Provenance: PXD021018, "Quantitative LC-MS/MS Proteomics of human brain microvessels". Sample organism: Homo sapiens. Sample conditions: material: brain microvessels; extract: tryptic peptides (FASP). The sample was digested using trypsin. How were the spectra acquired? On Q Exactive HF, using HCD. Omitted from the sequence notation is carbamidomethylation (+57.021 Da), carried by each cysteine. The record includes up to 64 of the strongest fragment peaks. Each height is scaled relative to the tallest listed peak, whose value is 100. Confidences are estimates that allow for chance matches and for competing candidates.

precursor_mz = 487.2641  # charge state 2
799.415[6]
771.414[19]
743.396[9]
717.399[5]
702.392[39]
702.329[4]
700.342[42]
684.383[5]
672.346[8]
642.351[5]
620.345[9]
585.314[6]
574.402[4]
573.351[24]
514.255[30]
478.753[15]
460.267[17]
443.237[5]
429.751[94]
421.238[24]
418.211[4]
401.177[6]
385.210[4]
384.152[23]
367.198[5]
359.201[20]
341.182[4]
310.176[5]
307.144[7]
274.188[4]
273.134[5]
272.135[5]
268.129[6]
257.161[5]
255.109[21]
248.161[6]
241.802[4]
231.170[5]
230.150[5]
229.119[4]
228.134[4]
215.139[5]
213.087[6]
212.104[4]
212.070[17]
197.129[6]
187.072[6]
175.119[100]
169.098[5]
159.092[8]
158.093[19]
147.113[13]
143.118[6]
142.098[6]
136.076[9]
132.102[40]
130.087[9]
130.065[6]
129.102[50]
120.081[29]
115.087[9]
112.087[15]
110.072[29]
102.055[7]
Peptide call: DRELWVR
Certainty: confident
Runners-up: none
Precursor mass error: -0.5 ppm; Cleavages seen: 6 of 6; From protein: Growth arrest-specific protein 7 (GAS7, O60861); Measured neutral mass: 972.514 Da
Peak labels: 102.06 (imm. E) | 112.09 (imm. R-NH3) | 158.09 (y1-NH3) | 159.09 (imm. W) | 175.12 (y1) | 255.11 (b2-NH3) | 257.16 (y2-NH3) | 272.14 (b2) | 274.19 (y2) | 384.15 (b3-NH3) | 401.18 (b3) | 421.24 (y6-NH3 2+) | 429.75 (y6 2+) | 443.24 (y3-NH3) | 460.27 (y3) | 478.75 (prec-NH3 2+) | 573.35 (y4) | 585.31 (int(RELW)) | 672.35 (a5) | 684.38 (y5-H2O) | 700.34 (b5) | 702.39 (y5) | 771.41 (a6) | 799.42 (b6)